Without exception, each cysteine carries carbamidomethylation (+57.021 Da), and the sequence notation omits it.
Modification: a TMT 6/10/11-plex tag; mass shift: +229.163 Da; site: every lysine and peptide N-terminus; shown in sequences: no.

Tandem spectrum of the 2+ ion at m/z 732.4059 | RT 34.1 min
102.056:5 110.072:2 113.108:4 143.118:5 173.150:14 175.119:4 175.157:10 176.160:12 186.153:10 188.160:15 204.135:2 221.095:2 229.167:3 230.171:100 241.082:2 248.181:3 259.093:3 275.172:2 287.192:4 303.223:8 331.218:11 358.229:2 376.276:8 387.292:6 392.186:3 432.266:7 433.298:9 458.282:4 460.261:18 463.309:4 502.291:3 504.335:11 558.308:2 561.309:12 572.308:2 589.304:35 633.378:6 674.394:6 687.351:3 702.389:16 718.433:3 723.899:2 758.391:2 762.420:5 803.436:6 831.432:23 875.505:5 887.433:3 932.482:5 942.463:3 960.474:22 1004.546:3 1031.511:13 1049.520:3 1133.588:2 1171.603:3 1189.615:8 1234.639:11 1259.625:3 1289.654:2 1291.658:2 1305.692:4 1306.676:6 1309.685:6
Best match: TEELEEQK
Estimated confidence: low, 40%
Next best: TEELEQEK, very low, 35%
These differ by one swap of neighbours.
Neutral mass: 1462.797 Da
Matched peaks for the first candidate: immonium E 102.056 | whole tag 230.171 | a1 303.223 | b1 331.218 | y1 376.276 | a2 432.266 | b2 460.261 | y2 504.335 | a3 561.309 | b3 589.304 | y3 633.378 | a4 674.394 | b4 702.389 | y4 762.420 | a5 803.436 | b5 831.432 | y5 875.505 | a6 932.482 | b6-H2O 942.463 | b6 960.474 | y6 1004.546 | y7 1133.588

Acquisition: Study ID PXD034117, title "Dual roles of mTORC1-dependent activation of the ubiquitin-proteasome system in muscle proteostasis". Sample source (organism): Mus musculus. Digestion of the proteins employed trypsin. Mass spectrometer used: Q Exactive HF.